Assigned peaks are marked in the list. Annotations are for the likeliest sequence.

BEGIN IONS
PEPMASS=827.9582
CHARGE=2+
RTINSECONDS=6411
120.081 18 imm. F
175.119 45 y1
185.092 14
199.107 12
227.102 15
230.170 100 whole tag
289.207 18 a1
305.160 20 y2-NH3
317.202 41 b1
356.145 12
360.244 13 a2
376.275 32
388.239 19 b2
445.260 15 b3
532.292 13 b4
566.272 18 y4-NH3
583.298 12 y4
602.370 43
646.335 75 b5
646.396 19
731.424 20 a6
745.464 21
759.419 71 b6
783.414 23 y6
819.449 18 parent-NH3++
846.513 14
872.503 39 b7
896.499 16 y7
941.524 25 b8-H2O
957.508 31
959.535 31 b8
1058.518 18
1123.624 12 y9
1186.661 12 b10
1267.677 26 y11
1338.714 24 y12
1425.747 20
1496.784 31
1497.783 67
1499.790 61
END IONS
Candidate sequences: {"(tmt)-SAGSNLISINFFR": "99%"}
Monoisotopic mass: 1653.9041 Da
Precursor error: -1.4 ppm
Intensity explained: 64%
Source protein: Voltage-dependent calcium channel type D subunit alpha-1 (Ca-alpha1D, Q24270)
Protein positions: 1770-1782
Protein's organism: Drosophila melanogaster
Precursor neutral mass: 1653.902 Da

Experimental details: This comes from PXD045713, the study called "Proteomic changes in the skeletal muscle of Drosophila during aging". Sampled organism(s): Drosophila melanogaster. The sample: run type: fraction series; strain: w1118; material: thorax (skeletal muscle), male; mixed conditions: age 1 week and 8 weeks; fraction: 10. For digestion, trypsin was used. Fragmentation: HCD; instrument: Orbitrap Fusion.